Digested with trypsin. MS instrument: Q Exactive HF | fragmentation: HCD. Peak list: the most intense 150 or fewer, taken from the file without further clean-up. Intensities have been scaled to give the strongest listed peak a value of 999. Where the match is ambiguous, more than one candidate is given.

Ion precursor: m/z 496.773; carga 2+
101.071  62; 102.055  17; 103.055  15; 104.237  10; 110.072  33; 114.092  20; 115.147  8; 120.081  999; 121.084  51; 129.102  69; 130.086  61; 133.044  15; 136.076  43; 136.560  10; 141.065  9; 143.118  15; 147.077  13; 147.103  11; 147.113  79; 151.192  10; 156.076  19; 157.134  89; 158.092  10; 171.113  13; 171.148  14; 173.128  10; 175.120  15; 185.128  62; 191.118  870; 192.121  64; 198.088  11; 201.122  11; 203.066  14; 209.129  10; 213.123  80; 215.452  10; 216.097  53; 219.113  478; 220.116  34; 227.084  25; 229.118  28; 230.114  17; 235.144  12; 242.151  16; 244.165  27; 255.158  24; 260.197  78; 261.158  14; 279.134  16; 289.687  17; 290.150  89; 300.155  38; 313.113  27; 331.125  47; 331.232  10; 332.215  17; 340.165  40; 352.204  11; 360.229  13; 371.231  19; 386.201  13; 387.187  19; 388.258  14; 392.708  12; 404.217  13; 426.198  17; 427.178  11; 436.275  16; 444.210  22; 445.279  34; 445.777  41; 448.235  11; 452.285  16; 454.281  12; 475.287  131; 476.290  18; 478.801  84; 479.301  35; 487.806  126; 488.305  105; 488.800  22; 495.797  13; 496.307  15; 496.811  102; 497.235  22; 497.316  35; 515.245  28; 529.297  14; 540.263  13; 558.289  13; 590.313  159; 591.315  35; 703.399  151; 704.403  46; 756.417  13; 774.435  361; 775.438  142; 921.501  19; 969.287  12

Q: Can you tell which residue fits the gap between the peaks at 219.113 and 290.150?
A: Difference 71.037, in line with alanine (A) (residue mass 71.037).

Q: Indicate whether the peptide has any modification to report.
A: No modifications to list.

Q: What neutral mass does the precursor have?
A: That works out to 991.531 Da: (m/z − 1.00728) × 2.

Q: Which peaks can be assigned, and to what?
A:
| m/z | ion |
|---|---|
| 147.113 | y(1) +K |
| 260.197 | y(2) +L |
| 388.258 | y(3) +Q |
| 475.287 | y(4) +S |
| 590.313 | y(5) +D |
| 703.399 | y(6) +L |
| 352.204 | y(6)++ |
| 774.435 | y(7) +A |
| 921.501 | y(8) +F |
| 219.113 | b(2) +AF |
| 290.150 | b(3) +A |
| 129.102 | y(1)-H2O |
| 130.086 | y(1)-NH3 |
| 371.231 | y(3)-NH3 |
| 191.118 | a(2) |
| 157.134 | int AL-CO |
| 185.128 | int AL |
| 198.088 | int SQ-H2O |
| 201.122 | int LD-CO |
| 203.066 | int DS |
| 216.097 | int SQ |
| 229.118 | int LD |
| 242.151 | int QL |
| 300.155 | int ALD |
| 313.113 | int DSQ-H2O |
| 331.125 | int DSQ |
| 387.187 | int ALDS |
| 444.210 | int LDSQ |
| 101.071 | immonium Q |
| 120.081 | immonium F |
| 121.084 | immonium F isotope |
| 192.121 | a(2) isotope |
| 220.116 | b(2) isotope |
| 476.290 | y(4) isotope |
| 591.315 | y(5) isotope |
| 704.403 | y(6) isotope |
| 775.438 | y(7) isotope |

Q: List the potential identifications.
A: AFALDSQLK, firm

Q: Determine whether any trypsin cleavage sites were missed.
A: Missed sites: 0.

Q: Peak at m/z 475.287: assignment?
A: You are looking at y(4) at m/z 475.287, which corresponds to the last 4 residues (SQLK), charge 1+.

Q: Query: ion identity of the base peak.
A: What appears at m/z 120.081 is immonium F, namely the immonium ion of phenylalanine.

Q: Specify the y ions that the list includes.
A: y1, y2, y3, y4, y5, y6, y7 and y8.